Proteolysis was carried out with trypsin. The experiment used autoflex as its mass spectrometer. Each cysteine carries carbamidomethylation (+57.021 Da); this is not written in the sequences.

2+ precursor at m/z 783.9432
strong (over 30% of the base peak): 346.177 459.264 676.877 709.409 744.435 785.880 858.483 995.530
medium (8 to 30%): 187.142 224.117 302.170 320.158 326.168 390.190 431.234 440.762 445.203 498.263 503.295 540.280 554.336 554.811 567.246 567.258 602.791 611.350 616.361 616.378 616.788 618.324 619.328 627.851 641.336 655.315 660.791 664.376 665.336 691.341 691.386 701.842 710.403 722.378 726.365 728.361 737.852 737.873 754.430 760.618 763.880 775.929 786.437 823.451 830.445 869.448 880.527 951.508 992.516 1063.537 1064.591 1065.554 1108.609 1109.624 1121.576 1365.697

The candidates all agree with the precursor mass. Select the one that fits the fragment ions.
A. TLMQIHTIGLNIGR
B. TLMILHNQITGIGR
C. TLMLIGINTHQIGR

Chosen: B (TLMILHNQITGIGR). Matched b and y ions stand at 8 for A, 16 for B and 8 for C.

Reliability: very high, 99%
Annotated peaks: {"y5": 503.295, "y6 +I": 616.378, "y7 +Q": 744.435, "y8 +N": 858.483, "y9 +H": 995.530, "y9++": 498.263, "y10 +L": 1108.609, "y10++": 554.811, "y11++ +I": 611.350, "y12++ +M": 676.877, "b3 +TLM": 346.177, "b4 +I": 459.264, "b6 +LH": 709.409, "b7 +N": 823.451, "b8 +Q": 951.508, "b9 +I": 1064.591, "b5-H2O": 554.336, "b6-H2O": 691.386, "a2": 187.142}